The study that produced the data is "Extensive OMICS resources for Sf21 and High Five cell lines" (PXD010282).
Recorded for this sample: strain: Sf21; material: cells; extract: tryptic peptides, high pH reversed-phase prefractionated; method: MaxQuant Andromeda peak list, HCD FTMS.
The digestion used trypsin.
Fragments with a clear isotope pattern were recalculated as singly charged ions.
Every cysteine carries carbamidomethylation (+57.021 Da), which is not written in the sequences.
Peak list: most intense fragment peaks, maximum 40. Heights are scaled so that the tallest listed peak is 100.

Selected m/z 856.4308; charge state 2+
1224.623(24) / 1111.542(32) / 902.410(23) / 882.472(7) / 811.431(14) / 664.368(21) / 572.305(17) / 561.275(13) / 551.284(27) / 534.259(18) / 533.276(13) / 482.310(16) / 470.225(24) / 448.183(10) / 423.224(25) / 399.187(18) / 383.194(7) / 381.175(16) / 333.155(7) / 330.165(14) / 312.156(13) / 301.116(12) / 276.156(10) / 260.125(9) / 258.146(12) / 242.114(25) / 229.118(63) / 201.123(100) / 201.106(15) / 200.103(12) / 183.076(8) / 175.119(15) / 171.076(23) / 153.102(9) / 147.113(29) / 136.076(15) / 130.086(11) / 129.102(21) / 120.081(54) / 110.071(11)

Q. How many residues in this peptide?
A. The peptide is 15 residues long.

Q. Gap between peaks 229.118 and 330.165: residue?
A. Peak-to-peak difference 101.047; matches threonine (T), residue mass 101.048.

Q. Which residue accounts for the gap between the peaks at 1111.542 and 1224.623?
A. Spacing 113.081 -> leucine or isoleucine (L/I), residue mass 113.084.

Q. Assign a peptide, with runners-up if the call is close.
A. DITSAIDNAFIQFEK - 0.99

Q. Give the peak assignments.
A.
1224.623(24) y10 / 1111.542(32) y9 / 902.410(23) unassigned / 882.472(7) y7 / 811.431(14) y6 / 664.368(21) y5 / 572.305(17) unassigned / 561.275(13) unassigned / 551.284(27) y4 / 534.259(18) y4-17 / 533.276(13) y4-18 / 482.310(16) unassigned / 470.225(24) b5-18 / 448.183(10) int. DNAF / 423.224(25) y3 / 399.187(18) b4-18 / 383.194(7) unassigned / 381.175(16) unassigned / 333.155(7) int. NAF / 330.165(14) b3 / 312.156(13) b3-18 / 301.116(12) int. DNA / 276.156(10) y2 / 260.125(9) int. TSA / 258.146(12) y2-18 / 242.114(25) int. TSA-18 / 229.118(63) b2 / 201.123(100) a2 / 201.106(15) unassigned / 200.103(12) unassigned / 183.076(8) unassigned / 175.119(15) unassigned / 171.076(23) unassigned / 153.102(9) unassigned / 147.113(29) y1 / 136.076(15) unassigned / 130.086(11) y1-17 / 129.102(21) y1-18 / 120.081(54) immonium F / 110.071(11) unassigned

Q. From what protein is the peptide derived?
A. SFRICE_007948 (SFRICE_007948, A0A2H1VGZ4, Spodoptera frugiperda), residues 253 to 267 (shared; other genes: 1).

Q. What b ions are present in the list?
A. b2 and b3.

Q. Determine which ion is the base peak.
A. The annotation at m/z 201.123 is a2, which stands for the first 2 residues (DI), charge 1+, minus CO.